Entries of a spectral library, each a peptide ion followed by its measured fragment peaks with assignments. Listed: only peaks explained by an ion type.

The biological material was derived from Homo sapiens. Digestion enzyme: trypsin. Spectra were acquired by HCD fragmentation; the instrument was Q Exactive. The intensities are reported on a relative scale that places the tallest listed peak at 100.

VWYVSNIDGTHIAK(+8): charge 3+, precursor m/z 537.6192
235.144[100] <internal YV-CO>
136.076[98] <Imm-Y>
258.160[68] <a2>
286.155[66] <b2>
749.404[64] <y7>
1063.564[59] <y10>
110.072[39] <Imm-H>
159.092[38] <Imm-W>
634.377[35] <y6>
263.139[30] <internal YV>
226.164[26] <y2>
155.127[25] <y1>
202.082[24] <internal SN>
137.117[19] <y1-H2O>
862.491[19] <y8>
532.284[16] <y10^2>
976.533[15] <y9>
449.219[14] <b3>
411.163[13] <internal DGTH>
476.306[13] <y4>
731.390[10] <y7-H2O>
339.249[10] <y3>
1162.635[9] <y11>
296.136[9] <internal GTH>
409.221[7] <internal GTHI>
480.259[6] <y9-NH3^2>
1045.552[6] <y10-H2O>
251.151[6] <internal HI>
523.774[6] <y10-NH3^2>
Match confidence: 0.99